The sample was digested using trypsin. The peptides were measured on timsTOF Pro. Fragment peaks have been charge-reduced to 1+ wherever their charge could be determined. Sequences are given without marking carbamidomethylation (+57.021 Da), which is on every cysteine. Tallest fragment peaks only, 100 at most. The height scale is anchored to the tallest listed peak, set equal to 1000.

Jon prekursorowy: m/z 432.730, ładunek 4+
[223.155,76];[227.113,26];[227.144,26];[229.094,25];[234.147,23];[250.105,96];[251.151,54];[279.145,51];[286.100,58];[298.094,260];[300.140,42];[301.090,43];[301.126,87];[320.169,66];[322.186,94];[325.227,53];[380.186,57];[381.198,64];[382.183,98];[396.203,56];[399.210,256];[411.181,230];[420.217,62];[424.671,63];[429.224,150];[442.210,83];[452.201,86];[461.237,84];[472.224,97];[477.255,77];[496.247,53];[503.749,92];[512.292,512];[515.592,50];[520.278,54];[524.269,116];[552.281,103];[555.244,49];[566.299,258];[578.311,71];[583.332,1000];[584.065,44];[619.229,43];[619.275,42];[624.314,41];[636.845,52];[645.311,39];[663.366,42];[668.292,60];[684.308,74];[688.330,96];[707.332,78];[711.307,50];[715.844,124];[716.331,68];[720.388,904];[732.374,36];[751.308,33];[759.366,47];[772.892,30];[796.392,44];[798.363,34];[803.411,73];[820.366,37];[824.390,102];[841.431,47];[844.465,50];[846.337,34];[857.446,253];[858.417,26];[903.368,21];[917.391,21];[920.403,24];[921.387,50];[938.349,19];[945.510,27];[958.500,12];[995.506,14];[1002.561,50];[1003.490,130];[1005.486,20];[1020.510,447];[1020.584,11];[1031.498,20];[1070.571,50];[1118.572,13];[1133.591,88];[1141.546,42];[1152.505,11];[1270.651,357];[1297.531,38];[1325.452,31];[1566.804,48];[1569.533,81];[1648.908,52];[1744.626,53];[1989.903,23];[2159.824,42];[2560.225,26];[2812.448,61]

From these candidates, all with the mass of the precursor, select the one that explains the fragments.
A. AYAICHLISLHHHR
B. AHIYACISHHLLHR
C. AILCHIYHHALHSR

Option C.

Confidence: 0.99
Peak identities: 223.155 (internal-HI-28) | 251.151 (internal-HI) | 298.094 (internal-CH) | 301.126 (internal-YH) | 322.186 (internal-HAL) | 381.198 (y3-18) | 382.183 (y3-17) | 399.210 (y3) | 411.181 (internal-LCH) | 420.217 (y7-18^2) | 429.224 (y7^2) | 512.292 (y4) | 566.299 (y5-17) | 583.332 (y5) | 707.332 (y11-17^2) | 715.844 (y11^2) | 720.388 (y6) | 857.446 (y7) | 1003.490 (y8-17) | 1020.510 (y8) | 1133.591 (y9) | 1270.651 (y10)